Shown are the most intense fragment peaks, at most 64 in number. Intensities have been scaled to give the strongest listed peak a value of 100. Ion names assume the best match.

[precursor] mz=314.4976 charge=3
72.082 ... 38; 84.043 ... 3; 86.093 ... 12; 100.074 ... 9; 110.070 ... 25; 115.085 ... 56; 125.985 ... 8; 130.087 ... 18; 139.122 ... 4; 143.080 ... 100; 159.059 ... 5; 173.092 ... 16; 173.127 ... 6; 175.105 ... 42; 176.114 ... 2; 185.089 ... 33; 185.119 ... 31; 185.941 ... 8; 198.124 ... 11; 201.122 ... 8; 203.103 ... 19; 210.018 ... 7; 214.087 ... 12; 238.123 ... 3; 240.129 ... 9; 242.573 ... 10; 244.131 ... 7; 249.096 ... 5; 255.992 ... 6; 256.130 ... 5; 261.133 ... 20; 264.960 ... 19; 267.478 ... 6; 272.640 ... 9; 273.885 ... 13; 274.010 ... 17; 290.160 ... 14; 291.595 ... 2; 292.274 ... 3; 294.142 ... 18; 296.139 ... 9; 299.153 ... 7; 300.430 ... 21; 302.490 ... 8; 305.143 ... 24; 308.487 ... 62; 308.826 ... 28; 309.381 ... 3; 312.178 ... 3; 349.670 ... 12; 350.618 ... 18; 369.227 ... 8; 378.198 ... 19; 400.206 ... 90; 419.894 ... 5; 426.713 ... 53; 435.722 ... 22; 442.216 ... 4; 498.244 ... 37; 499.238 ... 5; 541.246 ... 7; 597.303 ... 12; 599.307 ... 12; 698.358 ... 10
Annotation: 312.178 -> y2 +HR, 498.244 -> y4 +GE, 597.303 -> y5 +V, 299.153 -> y5^2, 698.358 -> y6 +T, 400.206 -> y7^2 +T, 435.722 -> y8^2 +A, 143.080 -> b2 +AA, 244.131 -> b3 +T, 426.713 -> y8-H2O^2, 115.085 -> a2, 308.826 -> p-NH3^3, 173.092 -> int AT, 173.127 -> int TV-CO, 201.122 -> int TV, 203.103 -> int TT, 72.082 -> V immonium, 84.043 -> E-H2O immonium, 110.070 -> H immonium
Possible sequences:
  AATTVGEHR | 0.98
PTMs: none | Elemental formula: C38H64N14O14 | Theoretical neutral mass: 940.4726 Da | Share of listed intensity explained: 48% | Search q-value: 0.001 | Protein: Small ribosomal subunit protein eS8 (rps8A, I3R757) | Organism: Haloferax mediterranei | Specificity: one end was not made by the enzyme | Residues whose order the peaks leave open: G6-E7, H8-R9

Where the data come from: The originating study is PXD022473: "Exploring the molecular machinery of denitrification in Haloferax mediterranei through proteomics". The biological material was derived from Haloferax mediterranei ATCC 33500. The sample: strain: R-4 (ATCC 33500); material: membrane fraction (detergent micelles); genotype: wild type; treatment: anaerobic with 50 mM nitrate (denitrifying); time: 6 days anaerobic incubation; medium: 20% salt water with 0.5% yeast extract; extract: Triton X-100 solubilised membrane proteins; method: reversed-phase peptide LC, positive ESI QTOF, Auto MS/MS. The protein sample was treated with trypsin for digestion. The fragments were produced by CID.